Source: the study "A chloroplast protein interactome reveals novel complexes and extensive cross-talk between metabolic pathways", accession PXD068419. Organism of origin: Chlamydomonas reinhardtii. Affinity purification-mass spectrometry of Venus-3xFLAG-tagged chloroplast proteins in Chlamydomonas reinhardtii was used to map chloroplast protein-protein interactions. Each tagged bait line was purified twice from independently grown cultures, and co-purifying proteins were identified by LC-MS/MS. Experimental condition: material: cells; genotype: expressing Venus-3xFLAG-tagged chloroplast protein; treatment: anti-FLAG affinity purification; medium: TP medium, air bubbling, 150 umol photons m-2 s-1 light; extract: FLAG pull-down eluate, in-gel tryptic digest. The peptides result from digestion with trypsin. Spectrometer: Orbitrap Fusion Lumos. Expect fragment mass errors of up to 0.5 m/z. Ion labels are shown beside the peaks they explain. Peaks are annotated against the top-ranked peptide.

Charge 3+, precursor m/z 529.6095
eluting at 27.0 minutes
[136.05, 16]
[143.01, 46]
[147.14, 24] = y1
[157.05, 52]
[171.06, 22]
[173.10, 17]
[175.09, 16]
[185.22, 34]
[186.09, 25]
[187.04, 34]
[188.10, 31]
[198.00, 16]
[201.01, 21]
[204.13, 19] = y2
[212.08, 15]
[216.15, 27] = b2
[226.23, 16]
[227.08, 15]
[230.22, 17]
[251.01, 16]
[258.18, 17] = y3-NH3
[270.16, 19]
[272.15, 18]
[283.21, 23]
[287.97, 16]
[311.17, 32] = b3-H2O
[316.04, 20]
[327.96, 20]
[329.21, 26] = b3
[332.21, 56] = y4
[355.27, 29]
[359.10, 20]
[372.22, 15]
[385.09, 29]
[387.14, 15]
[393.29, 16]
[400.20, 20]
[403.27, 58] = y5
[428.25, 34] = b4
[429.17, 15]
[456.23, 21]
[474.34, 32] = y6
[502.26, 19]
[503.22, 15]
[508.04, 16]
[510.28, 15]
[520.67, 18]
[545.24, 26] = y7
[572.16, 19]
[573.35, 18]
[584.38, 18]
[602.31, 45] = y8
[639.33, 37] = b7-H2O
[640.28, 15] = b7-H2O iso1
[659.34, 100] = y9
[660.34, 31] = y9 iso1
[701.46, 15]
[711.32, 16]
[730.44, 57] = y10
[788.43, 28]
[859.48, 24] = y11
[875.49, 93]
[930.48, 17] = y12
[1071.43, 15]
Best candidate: NTLVASAAEAGGAAAGAGK, probability 0.99
Mods: none
Elemental formula: C65H111N21O25
Calculated mass: 1585.8060 Da
Error: +0.4 ppm
Intensity explained: 40%
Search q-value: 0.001
Species: Chlamydomonas reinhardtii
Measured neutral mass: 1585.807 Da
Order not shown by the fragments: N1-T2, A5-A7, G16-A17